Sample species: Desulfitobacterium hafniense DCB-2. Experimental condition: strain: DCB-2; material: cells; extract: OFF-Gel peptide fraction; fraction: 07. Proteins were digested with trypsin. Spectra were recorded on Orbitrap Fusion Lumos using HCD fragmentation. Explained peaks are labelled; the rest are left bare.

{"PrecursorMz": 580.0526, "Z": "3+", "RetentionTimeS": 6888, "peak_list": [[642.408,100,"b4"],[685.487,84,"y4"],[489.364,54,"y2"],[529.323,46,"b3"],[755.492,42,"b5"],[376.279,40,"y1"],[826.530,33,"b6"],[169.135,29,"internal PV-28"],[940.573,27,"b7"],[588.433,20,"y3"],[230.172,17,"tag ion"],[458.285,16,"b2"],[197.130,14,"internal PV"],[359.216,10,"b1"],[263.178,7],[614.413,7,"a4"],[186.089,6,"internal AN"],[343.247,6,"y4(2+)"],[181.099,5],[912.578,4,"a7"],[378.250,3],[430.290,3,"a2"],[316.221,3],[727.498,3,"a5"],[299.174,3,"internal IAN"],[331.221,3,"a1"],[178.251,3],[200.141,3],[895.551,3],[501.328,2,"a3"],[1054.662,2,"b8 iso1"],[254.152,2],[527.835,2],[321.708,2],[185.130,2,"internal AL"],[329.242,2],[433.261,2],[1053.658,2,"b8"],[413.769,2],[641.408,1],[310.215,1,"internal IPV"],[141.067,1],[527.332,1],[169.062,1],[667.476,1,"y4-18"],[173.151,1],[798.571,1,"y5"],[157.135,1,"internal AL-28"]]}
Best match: (tmt)-EVALIANIPVIK(tmt) (confidence 0.99)
Modifications: a TMT 6/10/11-plex tag on the N-terminus and a TMT 6/10/11-plex tag on K12 | Chemical formula: C76[13C]8H146N16[15N]2O20 | Backbone bonds with an ion: 11 of 11 | Organism: Desulfitobacterium hafniense | Residues the ladder does not order: none